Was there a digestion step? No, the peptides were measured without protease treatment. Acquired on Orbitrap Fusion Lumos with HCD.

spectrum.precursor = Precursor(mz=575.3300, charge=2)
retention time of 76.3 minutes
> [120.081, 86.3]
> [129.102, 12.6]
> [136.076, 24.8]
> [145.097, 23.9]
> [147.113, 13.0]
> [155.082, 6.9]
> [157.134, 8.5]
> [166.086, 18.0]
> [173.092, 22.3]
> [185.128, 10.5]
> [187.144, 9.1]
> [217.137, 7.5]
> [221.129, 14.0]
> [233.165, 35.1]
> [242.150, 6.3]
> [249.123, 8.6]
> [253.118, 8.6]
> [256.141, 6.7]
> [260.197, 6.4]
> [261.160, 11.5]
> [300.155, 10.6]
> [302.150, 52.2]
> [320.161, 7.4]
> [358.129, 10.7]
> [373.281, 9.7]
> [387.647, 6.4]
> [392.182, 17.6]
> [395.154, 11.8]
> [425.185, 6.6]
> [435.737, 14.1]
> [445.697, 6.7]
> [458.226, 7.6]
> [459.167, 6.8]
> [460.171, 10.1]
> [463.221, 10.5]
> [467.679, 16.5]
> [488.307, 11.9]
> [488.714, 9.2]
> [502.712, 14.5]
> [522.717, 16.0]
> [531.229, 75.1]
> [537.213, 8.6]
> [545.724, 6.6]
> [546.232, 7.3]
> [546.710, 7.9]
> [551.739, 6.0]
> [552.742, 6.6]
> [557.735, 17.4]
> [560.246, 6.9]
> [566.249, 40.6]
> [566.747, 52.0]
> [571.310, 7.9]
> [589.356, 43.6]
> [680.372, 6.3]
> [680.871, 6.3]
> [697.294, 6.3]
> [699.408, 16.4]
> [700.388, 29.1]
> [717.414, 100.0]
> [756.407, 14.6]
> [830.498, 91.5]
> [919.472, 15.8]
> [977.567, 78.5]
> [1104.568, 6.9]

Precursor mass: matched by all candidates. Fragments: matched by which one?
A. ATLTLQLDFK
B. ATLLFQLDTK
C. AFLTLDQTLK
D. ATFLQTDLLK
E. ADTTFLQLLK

(D)
Matched b and y ions: 3 for A, 3 for B, 3 for C, 10 for D and 3 for E.

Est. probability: 99%
Fragment assignments: 717.41 (y6) | 830.50 (y7) | 120.08 (immonium F) | 977.57 (y8) | 302.15 (b3-18) | 589.36 (y5) | 233.17 (internal-FL-28) | 700.39 (y6-17) | 145.10 (a2) | 173.09 (b2) | 699.41 (y6-18) | 221.13 (internal-TF-28) | 147.11 (y1) | 129.10 (y1-18) | 488.31 (y4) | 261.16 (internal-FL) | 373.28 (y3) | 249.12 (internal-TF) | 458.23 (internal-LQTD) | 320.16 (b3) | 155.08 (b2-18) | 260.20 (y2) | 242.15 (internal-LQ)